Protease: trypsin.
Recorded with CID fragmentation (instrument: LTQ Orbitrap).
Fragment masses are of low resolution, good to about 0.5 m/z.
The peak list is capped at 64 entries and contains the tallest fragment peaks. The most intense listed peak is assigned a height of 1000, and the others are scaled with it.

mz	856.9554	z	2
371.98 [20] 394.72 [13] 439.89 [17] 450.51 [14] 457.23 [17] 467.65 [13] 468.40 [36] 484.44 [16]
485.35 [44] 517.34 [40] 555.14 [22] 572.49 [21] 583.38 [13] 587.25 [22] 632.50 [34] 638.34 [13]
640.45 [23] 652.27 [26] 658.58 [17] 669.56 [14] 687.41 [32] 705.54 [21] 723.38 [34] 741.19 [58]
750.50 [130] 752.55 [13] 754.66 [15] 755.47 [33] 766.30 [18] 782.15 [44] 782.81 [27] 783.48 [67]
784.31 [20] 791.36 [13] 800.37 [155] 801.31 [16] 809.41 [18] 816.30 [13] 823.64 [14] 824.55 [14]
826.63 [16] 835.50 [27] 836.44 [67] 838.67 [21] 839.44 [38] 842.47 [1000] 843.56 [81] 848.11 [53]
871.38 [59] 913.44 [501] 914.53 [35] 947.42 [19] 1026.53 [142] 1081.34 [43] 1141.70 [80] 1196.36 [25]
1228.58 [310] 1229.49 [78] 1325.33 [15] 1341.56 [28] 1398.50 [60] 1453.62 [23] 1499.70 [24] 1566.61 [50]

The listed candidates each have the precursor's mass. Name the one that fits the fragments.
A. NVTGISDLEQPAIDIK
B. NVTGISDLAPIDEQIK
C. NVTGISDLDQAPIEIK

Select B (NVTGISDLAPIDEQIK). Ion matches (b and y): 17 for A, 23 for B and 16 for C.

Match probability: 99%
Annotation: 842.47 is y7+, 913.44 is y8+, 1228.58 is y11+, 800.37 is b8+, 1026.53 is y9+, 750.50 is y14++, 843.56 is y7+ isotope, 1141.70 is y10+, 1229.49 is y11+ isotope, 783.48 is b8-NH3+, 871.38 is b9+, 848.11 is parent-H2O++, 1566.61 is b15+, 485.35 is b5+, 517.34 is y4+, 914.53 is y8+ isotope, 632.50 is y5+, 687.41 is b7+, 1341.56 is y12+, 1499.70 is y14+, 1453.62 is b14+, 555.14 is b6-NH3+, 572.49 is b6+, 784.31 is b8-NH3+ isotope, 801.31 is b8+ isotope